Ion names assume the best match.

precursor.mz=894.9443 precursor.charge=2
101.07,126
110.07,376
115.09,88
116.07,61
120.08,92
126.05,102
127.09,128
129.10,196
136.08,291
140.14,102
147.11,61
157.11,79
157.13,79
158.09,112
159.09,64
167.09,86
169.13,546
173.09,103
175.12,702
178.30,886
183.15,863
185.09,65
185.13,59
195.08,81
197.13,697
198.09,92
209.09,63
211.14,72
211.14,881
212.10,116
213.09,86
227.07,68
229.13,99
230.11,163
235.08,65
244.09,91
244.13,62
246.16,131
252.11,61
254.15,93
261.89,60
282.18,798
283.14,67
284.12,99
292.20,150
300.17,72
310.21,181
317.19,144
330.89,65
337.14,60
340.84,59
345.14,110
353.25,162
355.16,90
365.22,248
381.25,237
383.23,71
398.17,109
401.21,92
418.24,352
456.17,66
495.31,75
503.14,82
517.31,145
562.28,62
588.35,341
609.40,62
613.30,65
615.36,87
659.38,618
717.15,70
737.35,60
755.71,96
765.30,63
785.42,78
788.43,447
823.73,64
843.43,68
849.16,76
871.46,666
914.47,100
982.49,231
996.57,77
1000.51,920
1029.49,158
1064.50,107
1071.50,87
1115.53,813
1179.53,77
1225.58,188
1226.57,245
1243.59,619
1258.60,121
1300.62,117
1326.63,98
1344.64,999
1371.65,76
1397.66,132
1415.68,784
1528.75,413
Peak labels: 101.07 [imm(Q)], 157.11 [y1-H2O], 158.09 [y1-NH3], 169.13 [a2], 175.12 [y1], 197.13 [b2], 229.13 [y2-NH3], 244.13 [TAA internal], 246.16 [y2], 282.18 [PLA internal], 292.20 [b3-H2O], 300.17 [y3-NH3], 310.21 [b3], 317.19 [y3], 345.14 [TQD internal], 353.25 [a4], 381.25 [b4], 383.23 [PLAT internal], 401.21 [y4-NH3], 418.24 [y4], 517.31 [y5], 588.35 [y6], 659.38 [y7], 788.43 [y8], 871.46 [y9-CH4SO], 1000.51 [y10-CH4SO], 1064.50 [y10], 1115.53 [y11-CH4SO], 1179.53 [y11], 1243.59 [y12-CH4SO], 1344.64 [y13-CH4SO], 1371.65 [b13], 1415.68 [y14-CH4SO], 1528.75 [y15-CH4SO]
First choice: VPLATQDEM(ox)EAAVTAAR, probability 0.99
Modified residues: oxidation on M9; Theoretical neutral mass: 1787.8724 Da; Error: +0.9 ppm; Matched intensity: 57%; Bond coverage: 13 of 16; Source protein: Probable methylmalonate-semialdehyde/malonate-semialdehyde dehydrogenase [acylating], mitochondrial (O3P69_011646, A0AAW0T7E9); Position in protein: 106-122; Observed mass: 1787.874 Da

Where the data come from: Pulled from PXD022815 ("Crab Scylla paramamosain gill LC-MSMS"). Origin (species): Scylla paramamosain. The digest was prepared with trypsin. Fragmentation: HCD; instrument: Orbitrap Fusion Lumos.